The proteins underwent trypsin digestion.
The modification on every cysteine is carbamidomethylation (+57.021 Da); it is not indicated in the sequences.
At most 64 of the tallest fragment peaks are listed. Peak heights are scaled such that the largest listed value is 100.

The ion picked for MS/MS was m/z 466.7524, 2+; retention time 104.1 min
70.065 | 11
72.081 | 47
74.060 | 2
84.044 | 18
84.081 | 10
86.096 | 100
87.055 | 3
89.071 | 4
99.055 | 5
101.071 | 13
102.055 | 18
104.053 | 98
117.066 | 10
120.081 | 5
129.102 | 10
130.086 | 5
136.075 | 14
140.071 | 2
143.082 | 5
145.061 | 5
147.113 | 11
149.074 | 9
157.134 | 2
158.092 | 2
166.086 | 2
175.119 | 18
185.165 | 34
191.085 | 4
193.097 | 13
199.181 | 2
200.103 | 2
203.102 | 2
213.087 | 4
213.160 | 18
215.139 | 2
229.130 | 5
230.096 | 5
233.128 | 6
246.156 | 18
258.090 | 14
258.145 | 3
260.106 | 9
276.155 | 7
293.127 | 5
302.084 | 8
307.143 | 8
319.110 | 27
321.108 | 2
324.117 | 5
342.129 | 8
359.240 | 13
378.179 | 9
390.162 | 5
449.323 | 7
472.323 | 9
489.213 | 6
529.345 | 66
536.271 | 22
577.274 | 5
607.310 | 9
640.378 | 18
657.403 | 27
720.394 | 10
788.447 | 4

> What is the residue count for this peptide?
Length: 9 residues.

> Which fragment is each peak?
175.119: y1 +R, 246.156: y2 +A, 359.240: y3 +L, 472.323: y4 +L, 529.345: y5 +G, 657.403: y6 +Q, 788.447: y7 +M, 145.061: b2 +GS, 158.092: y1-NH3, 229.130: y2-NH3, 640.378: y6-NH3, 258.090: b3-H2O, 117.066: a2, 260.106: internal MQ, 84.044: immonium Q-NH3, 86.096: immonium L/I, 101.071: immonium Q, 104.053: immonium M

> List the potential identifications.
GSMQGLLAR
Match probability: 0.99

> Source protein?
Thiol peroxidase (tpx, A0A1A9H929, Helicobacter pylori), residues 124 to 132.